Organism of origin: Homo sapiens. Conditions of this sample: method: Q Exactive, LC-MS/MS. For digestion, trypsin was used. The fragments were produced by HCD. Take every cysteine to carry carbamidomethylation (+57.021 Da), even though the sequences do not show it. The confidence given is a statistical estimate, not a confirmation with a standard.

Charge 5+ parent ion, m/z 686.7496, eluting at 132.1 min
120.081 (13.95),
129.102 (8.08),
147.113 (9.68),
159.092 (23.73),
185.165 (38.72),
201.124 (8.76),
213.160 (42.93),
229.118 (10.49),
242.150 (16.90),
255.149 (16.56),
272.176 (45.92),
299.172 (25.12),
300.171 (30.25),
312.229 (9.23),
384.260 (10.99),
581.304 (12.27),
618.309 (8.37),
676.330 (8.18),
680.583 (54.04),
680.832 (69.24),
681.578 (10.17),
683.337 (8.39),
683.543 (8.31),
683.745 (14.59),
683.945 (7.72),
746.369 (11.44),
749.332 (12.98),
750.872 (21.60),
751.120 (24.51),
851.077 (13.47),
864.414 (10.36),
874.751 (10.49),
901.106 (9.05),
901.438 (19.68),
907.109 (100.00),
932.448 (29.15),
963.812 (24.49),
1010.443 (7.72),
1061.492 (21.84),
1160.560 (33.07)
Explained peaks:
147.113	y1
851.077	y21 3+
874.751	y22 3+
907.109	y23 3+
963.812	y25 3+
300.171	b2
129.102	y1-H2O
581.304	b5-NH3
272.176	a2
683.337	prec-NH3 5+
299.172	internal-LQG
120.081	immonium F
159.092	immonium W
683.543	prec-NH3 5+ M+1
683.745	prec-NH3 5+ M+2
683.945	prec-NH3 5+ M+3
Best hit: WLLQGIPAGTAEEEEARRRQSEEDEFRVK
Estimated confidence: weak, 60%
Alternative assignments: something else (weak, 40%)
Precursor neutral mass: 3428.712 Da